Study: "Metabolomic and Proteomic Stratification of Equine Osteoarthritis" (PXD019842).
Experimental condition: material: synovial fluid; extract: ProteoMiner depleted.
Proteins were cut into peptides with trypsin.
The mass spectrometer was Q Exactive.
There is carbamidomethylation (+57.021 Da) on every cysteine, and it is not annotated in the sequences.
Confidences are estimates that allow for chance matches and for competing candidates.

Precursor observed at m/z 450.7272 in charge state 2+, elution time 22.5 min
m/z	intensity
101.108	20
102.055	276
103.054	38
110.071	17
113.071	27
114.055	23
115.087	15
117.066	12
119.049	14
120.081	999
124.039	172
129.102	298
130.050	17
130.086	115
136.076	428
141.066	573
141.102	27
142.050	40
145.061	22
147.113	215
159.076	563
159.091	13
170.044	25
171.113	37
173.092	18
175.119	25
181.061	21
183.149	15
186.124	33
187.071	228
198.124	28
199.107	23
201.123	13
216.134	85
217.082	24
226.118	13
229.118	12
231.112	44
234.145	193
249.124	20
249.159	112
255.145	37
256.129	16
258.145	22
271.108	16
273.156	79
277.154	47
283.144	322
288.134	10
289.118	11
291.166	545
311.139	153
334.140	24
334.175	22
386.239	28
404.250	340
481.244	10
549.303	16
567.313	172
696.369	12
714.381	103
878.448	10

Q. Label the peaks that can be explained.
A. 147.113 (y1 +K), 234.145 (y2 +S), 291.166 (y3 +G), 404.250 (y4 +I), 567.313 (y5 +Y), 714.381 (y6 +F), 187.071 (b2 +GE), 334.140 (b3 +F), 129.102 (y1-H2O), 130.086 (y1-NH3), 216.134 (y2-H2O), 273.156 (y3-H2O), 386.239 (y4-H2O), 549.303 (y5-H2O), 696.369 (y6-H2O), 159.076 (a2), 117.066 (internal GS-CO), 145.061 (internal GS), 171.113 (internal IG), 249.159 (internal YI-CO), 258.145 (internal IGS), 277.154 (internal YI), 283.144 (internal FY-CO), 311.139 (internal FY), 334.175 (internal YIG), 481.244 (internal FYIG), 101.108 (K immonium), 102.055 (E immonium), 120.081 (F immonium), 136.076 (Y immonium)

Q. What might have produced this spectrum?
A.
  GEFYIGSK (prob. 0.99)

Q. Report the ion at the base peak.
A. That peak, m/z 120.081, is F immonium: the immonium ion of phenylalanine.

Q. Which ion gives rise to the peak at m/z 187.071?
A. m/z: 187.071 | Ion: b2 | Description: the first 2 residues (GE), charge 1+

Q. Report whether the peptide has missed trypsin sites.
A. Count: 0.

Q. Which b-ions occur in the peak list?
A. b2 and b3.